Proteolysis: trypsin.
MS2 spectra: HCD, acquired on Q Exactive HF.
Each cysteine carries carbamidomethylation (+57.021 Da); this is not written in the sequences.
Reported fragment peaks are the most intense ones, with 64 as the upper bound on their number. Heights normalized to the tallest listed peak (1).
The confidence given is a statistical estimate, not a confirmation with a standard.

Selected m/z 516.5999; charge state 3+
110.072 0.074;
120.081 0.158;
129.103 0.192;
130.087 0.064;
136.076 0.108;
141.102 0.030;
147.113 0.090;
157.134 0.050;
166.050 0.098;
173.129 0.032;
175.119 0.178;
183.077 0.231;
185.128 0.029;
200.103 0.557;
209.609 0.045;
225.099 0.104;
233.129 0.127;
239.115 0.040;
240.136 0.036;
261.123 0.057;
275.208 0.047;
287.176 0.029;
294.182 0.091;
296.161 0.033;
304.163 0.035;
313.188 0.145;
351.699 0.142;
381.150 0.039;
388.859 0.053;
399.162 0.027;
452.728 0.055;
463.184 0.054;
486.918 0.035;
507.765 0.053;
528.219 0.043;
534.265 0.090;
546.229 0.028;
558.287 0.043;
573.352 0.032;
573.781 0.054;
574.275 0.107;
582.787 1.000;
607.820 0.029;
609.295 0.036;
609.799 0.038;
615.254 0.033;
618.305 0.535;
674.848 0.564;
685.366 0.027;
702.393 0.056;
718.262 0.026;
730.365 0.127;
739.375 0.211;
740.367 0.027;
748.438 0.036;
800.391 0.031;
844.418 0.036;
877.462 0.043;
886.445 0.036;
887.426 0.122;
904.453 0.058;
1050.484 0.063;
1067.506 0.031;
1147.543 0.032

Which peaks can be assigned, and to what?
y9 2+ 582.787; y11 2+ 674.848; b2 200.103; y10 2+ 618.305; b2-NH3 183.077; y1 175.119; b3 313.188; y5 2+ 351.699; PY-CO internal 233.129; y12-NH3 2+ 730.365; y7-NH3 887.426; Y immonium 136.076; y9-NH3 2+ 574.275; y8 2+ 534.265; y8-NH3 1050.484; y7 904.453; PY internal 261.123; y5 702.393; y7 2+ 452.728; PYSD internal 463.184; y9-H2O 2+ 573.781; LA-CO internal 157.134; y10-H2O 2+ isotope 609.799; y7-H2O 886.445; y10-H2O 2+ 609.295; y2 304.163; b3-NH3 296.161; y4 573.352; y9-NH3 1147.543; y6-NH3 800.391; y8 1067.506; LA internal 185.128; y4 2+ 287.176; y5-NH3 685.366

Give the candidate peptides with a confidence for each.
AQLAPYSDQ[Deamidated]LRER 0.99

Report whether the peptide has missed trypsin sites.
The sequence shows 1: after R11.

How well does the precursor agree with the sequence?
The computed m/z is 516.5986; the error is therefore +2.5 ppm.